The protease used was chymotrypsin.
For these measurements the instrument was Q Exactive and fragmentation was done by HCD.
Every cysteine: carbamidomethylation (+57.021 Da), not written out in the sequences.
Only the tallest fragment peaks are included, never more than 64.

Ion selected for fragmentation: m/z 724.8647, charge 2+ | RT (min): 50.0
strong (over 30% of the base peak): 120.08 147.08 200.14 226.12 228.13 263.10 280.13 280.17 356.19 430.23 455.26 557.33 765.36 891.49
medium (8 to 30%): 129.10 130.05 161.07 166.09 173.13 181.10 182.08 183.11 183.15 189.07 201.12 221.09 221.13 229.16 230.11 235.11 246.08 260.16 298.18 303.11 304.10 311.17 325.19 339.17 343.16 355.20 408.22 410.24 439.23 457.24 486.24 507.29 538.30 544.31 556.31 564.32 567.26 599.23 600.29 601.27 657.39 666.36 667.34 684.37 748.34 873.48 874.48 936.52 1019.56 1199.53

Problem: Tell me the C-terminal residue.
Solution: Residue: phenylalanine (F).

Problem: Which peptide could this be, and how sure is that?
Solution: NLQVTQPTVGMNF - 99%

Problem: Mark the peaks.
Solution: 120.08 [immonium F], 161.07 [internal GM-CO], 166.09 [y1], 173.13 [internal VT-CO], 183.11 [internal VT-H2O], 189.07 [internal GM], 200.14 [a2], 201.12 [internal VT], 226.12 [internal QP], 228.13 [b2], 230.11 [internal TQ], 263.10 [y2-NH3], 280.13 [y2], 280.17 [internal PTV-H2O], 298.18 [internal PTV], 303.11 [internal GMN], 339.17 [b3-NH3], 355.20 [internal PTVG], 356.19 [b3], 455.26 [b4], 457.24 [internal QVTQ], 486.24 [internal PTVGM], 538.30 [b5-H2O], 556.31 [b5], 567.26 [y5], 666.36 [b6-H2O], 667.34 [b6-NH3], 684.37 [b6], 748.34 [y7-NH3], 765.36 [y7]

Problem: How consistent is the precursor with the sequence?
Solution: A theoretical m/z of 724.8638 puts the error at +1.3 ppm.

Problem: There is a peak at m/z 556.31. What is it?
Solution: Assignment for m/z 556.31: b5, i.e. the first 5 residues (NLQVT), charge 1+.

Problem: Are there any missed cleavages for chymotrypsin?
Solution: The count is 1, after L2.